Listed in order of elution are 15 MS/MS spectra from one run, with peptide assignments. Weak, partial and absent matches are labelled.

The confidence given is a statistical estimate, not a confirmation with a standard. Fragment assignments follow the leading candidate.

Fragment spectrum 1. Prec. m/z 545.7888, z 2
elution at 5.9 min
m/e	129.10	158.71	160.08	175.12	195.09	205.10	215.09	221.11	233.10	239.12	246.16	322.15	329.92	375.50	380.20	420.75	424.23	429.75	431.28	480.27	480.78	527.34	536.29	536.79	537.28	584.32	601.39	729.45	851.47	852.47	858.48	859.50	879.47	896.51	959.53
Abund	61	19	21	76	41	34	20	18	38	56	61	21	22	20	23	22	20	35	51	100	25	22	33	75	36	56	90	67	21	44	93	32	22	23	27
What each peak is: 175.12 (y1); 431.28 (y3); 601.39 (y5); 729.45 (y6); 858.48 (y7); 429.75 (y7++); 959.53 (y8); 480.27 (y8++); 233.10 (b2); 527.34 (y4-NH3); 420.75 (y7-H2O++); 215.09 (b2-H2O); 205.10 (a2); 536.79 (prec-H2O++); 537.28 (prec-NH3++)
Suggested sequence: MTEQGIKQR (99%)

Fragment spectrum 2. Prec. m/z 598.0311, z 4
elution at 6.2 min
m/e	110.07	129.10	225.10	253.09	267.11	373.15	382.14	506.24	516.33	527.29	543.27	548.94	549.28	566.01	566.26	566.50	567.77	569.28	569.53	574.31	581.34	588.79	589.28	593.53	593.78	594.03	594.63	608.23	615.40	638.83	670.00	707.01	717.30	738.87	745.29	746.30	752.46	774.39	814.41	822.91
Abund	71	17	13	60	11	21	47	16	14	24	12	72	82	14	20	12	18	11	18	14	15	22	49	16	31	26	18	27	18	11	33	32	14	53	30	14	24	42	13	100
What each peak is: 516.33 (y4); 615.40 (y5); 752.46 (y6); 574.31 (y9++); 638.83 (y10++); 738.87 (y12++); 774.39 (y13++); 822.91 (y14++); 548.94 (y14+++); 594.63 (y15+++); 670.00 (y17+++); 569.28 (y19++++); 253.09 (b2); 382.14 (b3); 608.23 (b5); 745.29 (b6); 373.15 (b6++); 129.10 (y1-H2O); 814.41 (y14-NH3++); 225.10 (a2); 717.30 (a6); 593.53 (prec-H2O++++); 593.78 (prec-NH3++++); 267.11 (HE internal); 110.07 (H immonium); 549.28 (y14+++ 13C); 569.53 (y19++++ 13C)
Suggested sequence: DHEPEHPAAEEEHEHVVRNK (99%)

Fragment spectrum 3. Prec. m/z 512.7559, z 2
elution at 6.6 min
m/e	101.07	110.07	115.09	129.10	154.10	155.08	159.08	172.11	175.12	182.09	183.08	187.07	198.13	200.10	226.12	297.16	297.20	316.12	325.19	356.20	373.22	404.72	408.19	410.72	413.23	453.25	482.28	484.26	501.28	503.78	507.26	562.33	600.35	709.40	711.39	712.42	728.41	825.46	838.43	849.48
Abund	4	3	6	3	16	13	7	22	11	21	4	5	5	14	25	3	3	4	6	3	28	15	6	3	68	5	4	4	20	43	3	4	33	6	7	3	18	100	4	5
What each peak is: 562.33 (y5); 709.40 (y6); 838.43 (y7); 187.07 (b2); 316.12 (b3); 129.10 (y1-H2O); 410.72 (y7-H2O++); 159.08 (a2)
Suggested sequence: DAEFTEKGK (90%)
Apparently also in the isolation window: QAPQVQPTR/2 at m/z 512.78, with 175.12 (y1); 200.10 (b2); 297.16 (b3); 373.22 (y3); 501.28 (y4); 600.35 (y5); 728.41 (y6); 825.46 (y7)

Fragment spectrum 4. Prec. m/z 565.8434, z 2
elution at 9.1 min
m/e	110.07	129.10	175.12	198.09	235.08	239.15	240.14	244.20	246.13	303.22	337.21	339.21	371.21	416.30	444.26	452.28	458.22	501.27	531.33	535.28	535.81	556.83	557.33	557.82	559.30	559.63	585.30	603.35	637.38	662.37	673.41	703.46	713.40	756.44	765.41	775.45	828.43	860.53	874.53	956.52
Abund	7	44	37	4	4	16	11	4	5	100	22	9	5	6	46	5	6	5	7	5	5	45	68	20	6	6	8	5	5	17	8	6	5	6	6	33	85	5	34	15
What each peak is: 175.12 (y1); 416.30 (y3); 531.33 (y4); 662.37 (y5); 775.45 (y6); 874.53 (y7); 239.15 (b2-H2O); 240.14 (b2-NH3); 339.21 (b3-NH3); 556.83 (prec-H2O++); 557.33 (prec-NH3++)
Suggested sequence: QKVIMDKIR (99%)

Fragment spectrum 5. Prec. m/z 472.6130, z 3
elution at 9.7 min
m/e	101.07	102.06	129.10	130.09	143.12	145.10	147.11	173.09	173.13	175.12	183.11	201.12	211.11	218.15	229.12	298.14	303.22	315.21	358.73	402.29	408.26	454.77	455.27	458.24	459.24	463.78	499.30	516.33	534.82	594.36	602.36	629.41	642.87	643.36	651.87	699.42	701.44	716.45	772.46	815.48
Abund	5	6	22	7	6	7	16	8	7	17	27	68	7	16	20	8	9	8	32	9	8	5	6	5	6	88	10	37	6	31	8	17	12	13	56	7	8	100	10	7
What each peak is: 147.11 (y1); 218.15 (y2); 594.36 (y10++); 651.87 (y11++); 229.12 (b2); 129.10 (y1-H2O); 130.09 (y1-NH3); 534.82 (y9-H2O++); 642.87 (y11-H2O++); 643.36 (y11-NH3++); 211.11 (b2-H2O); 201.12 (a2); 101.07 (Q immonium); 102.06 (E immonium)
Suggested sequence: LDTEQKKEIIAK (90%)
Apparently also in the isolation window: EVSLNVKR/2 at m/z 472.78, with 175.12 (y1); 303.22 (y2); 402.29 (y3); 516.33 (y4); 629.41 (y5); 716.45 (y6)

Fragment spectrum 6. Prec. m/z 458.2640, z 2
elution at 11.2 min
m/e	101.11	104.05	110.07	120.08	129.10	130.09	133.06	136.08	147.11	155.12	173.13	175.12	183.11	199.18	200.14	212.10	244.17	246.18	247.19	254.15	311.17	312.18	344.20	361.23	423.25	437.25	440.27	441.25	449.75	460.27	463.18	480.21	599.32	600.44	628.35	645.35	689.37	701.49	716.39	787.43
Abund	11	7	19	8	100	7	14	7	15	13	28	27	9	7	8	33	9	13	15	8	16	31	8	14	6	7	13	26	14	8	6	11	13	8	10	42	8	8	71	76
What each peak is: 175.12 (y1); 645.35 (y5); 716.39 (y6); 787.43 (y7); 200.14 (b2); 183.11 (b2-NH3); 254.15 (b3-NH3); 101.11 (a1); 449.75 (prec-NH3++)
Suggested sequence: KAAWGINR (99%)

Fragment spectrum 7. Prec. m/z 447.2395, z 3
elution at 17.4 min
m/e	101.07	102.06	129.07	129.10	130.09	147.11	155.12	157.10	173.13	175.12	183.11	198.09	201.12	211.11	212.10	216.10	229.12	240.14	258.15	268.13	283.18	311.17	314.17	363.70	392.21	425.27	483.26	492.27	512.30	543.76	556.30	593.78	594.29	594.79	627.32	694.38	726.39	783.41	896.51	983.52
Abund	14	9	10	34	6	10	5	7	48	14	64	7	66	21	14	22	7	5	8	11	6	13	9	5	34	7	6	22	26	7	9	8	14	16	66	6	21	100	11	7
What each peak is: 175.12 (y1); 425.27 (y3); 512.30 (y4); 627.32 (y5); 314.17 (y5++); 726.39 (y6); 363.70 (y6++); 783.41 (y7); 392.21 (y7++); 896.51 (y8); 983.52 (y9); 492.27 (y9++); 556.30 (y11++); 229.12 (b2); 483.26 (y9-H2O++); 211.11 (b2-H2O); 268.13 (b3-H2O); 102.06 (a1); 201.12 (a2); 258.15 (a3); 101.07 (GA-CO internal); 129.07 (GA internal); 129.10 (VG-CO internal); 157.10 (VG internal); 198.09 (GAS-H2O internal); 216.10 (GAS internal)
Suggested sequence: EVGASLGVDSLHR (99%)

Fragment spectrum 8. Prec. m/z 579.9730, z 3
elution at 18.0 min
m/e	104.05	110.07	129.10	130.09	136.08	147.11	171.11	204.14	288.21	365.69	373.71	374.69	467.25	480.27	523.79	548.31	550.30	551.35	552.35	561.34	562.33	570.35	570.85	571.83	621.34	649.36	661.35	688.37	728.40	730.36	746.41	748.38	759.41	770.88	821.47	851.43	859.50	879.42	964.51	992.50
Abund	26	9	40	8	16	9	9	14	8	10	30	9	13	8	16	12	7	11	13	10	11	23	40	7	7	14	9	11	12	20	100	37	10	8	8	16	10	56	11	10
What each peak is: 147.11 (y1); 548.31 (y6); 649.36 (y7); 746.41 (y8); 373.71 (y8++); 859.50 (y9); 661.35 (b6); 748.38 (b7); 374.69 (b7++); 879.42 (b8); 992.50 (b9); 129.10 (y1-H2O); 130.09 (y1-NH3); 728.40 (y8-H2O); 730.36 (b7-H2O); 365.69 (b7-H2O++); 964.51 (a9); 104.05 (M immonium); 136.08 (Y immonium)
Suggested sequence: ARAAYQSMIPTTTGAAK (90%)

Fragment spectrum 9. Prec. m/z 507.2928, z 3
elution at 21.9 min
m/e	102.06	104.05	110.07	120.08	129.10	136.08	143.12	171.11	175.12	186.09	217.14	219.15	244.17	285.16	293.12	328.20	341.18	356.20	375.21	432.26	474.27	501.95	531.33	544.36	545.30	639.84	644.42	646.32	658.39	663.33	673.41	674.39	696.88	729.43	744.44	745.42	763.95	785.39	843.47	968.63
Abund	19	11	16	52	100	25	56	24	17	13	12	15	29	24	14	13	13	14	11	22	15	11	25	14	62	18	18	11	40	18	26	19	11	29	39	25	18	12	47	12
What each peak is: 544.36 (y4); 673.41 (y5); 744.44 (y6); 639.84 (y10++); 663.33 (b5); 129.10 (y1-H2O); 328.20 (y5-H2O++); 646.32 (b5-NH3); 102.06 (E immonium); 136.08 (Y immonium)
Suggested sequence: KIYEEIAEQLRK (90%)

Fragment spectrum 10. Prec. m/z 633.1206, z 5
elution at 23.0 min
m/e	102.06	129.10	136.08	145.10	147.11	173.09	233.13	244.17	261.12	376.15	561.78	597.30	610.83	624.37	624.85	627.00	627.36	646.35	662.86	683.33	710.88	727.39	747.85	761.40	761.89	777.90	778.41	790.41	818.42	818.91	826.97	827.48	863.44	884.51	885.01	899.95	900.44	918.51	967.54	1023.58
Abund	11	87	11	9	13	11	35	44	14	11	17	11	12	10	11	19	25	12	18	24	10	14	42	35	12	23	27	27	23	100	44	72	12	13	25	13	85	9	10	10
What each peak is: 147.11 (y1); 967.54 (y8); 662.86 (y12++); 727.39 (y13++); 777.90 (y14++); 561.78 (b10++); 597.30 (b11++); 683.33 (b13++); 747.85 (b14++); 129.10 (y1-H2O); 102.06 (E immonium); 778.41 (y14++ 13C)
Suggested sequence: LRVHDGDTVEAGDELTEGSVNPHDMLKVK (90%)

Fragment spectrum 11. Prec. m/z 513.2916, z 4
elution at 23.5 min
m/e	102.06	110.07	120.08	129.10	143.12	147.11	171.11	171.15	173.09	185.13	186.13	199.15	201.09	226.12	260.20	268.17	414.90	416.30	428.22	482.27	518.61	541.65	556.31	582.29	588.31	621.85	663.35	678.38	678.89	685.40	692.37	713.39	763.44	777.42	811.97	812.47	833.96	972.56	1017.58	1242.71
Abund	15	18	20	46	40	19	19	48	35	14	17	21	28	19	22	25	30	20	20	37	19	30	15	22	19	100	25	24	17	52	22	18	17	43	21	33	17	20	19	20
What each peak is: 147.11 (y1); 260.20 (y2); 1017.58 (y8); 1242.71 (y10); 621.85 (y10++); 414.90 (y10+++); 678.38 (y11++); 763.44 (y13++); 811.97 (y14++); 541.65 (y14+++); 199.15 (b2); 428.22 (b4); 582.29 (b6); 129.10 (y1-H2O); 171.15 (a2); 143.12 (GL-CO internal); 171.11 (GL internal); 226.12 (PQ internal); 268.17 (PGL internal); 102.06 (E immonium); 110.07 (H immonium); 812.47 (y14++ 13C)
Suggested sequence: VVDNPGLLPQSKYHLEIK (99%)

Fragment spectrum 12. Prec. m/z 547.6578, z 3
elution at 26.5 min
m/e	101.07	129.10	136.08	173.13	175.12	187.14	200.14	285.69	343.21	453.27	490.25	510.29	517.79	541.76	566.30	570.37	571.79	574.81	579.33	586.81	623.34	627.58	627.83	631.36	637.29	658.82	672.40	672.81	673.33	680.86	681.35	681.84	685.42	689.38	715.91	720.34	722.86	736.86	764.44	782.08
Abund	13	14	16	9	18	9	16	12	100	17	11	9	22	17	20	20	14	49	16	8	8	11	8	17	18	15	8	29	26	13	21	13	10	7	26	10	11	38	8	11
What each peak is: 175.12 (y1); 685.42 (y5); 343.21 (y5++); 672.40 (y11++); 715.91 (y12++); 764.44 (y13++)
Suggested sequence: LPSALFVIDPRKER (90%)

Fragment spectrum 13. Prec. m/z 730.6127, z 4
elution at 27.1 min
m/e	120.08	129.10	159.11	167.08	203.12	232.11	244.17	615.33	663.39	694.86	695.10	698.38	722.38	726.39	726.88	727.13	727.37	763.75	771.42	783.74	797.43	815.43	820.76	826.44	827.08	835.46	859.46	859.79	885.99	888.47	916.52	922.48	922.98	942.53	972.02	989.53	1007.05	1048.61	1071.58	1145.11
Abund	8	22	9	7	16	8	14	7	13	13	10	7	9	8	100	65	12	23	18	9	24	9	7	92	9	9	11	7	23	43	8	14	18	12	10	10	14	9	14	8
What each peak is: 698.38 (y13++); 815.43 (y15++); 922.48 (y17++); 615.33 (y17+++); 972.02 (y18++); 922.98 (y17++ 13C)
Suggested sequence: M[Oxidation]VGGQEDMIVDVAYQLAQKKGGSHEGR (35%) or MVGGQEDM[Oxidation]IVDVAYQLAQKKGGSHEGR (20%)
These differ only in where the modification sits.

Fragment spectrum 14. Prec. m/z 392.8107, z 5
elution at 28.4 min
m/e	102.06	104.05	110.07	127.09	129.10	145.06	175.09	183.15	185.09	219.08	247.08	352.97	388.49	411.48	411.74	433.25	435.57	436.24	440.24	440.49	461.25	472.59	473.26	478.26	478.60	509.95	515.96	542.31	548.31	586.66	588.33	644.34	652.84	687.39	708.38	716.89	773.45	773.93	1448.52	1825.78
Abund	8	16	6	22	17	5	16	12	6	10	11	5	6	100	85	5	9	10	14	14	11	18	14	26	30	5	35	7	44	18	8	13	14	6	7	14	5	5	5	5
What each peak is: 588.33 (y9++); 652.84 (y10++); 435.57 (y10+++); 716.89 (y11++); 478.26 (y11+++); 515.96 (y12+++); 548.31 (y13+++); 586.66 (y14+++); 644.34 (y10-NH3++); 708.38 (y11-NH3++); 175.09 (a2); 102.06 (E immonium); 104.05 (M immonium); 478.60 (y11+++ 13C)
Suggested sequence: AMDPLKELMERTDRVR (90%)

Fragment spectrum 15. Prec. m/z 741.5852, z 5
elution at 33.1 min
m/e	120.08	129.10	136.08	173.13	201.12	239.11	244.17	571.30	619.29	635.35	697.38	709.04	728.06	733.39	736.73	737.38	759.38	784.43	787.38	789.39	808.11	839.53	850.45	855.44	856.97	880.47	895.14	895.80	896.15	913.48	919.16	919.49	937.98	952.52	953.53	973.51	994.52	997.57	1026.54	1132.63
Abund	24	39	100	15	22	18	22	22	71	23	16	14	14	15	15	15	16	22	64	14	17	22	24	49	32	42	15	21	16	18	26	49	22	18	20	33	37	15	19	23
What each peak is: 244.17 (y2); 895.14 (y24+++); 619.29 (b5); 787.38 (b7); 129.10 (y1-H2O); 759.38 (a7); 120.08 (F immonium); 136.08 (Y immonium)
Suggested sequence: RFEADPAYADFATM[Oxidation]MVKTHLSLTHDPTLKGVPK (30%) or RFEADPAYADFATMM[Oxidation]VKTHLSLTHDPTLKGVPK (30%)
These differ only in where the modification sits.

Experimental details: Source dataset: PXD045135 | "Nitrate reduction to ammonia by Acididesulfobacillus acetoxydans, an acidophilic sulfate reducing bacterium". The sample was taken from Acididesulfobacillus acetoxydans. Acididesulfobacillus acetoxydans, an acidophilic sulfate reducer, was grown with nitrate or sulfate as electron acceptor to find enzymes of dissimilatory nitrate reduction to ammonium. Comparative proteomics of four biological replicates per condition was performed. Recorded for this sample: strain: DSM 29876; material: cells; medium: anoxic basal medium with glycerol and yeast extract; time: mid-exponential phase; treatment: sulfate as electron acceptor (20 mM sulfate). Digestion protease: trypsin. Spectra were recorded on Orbitrap Exploris 480 using HCD fragmentation.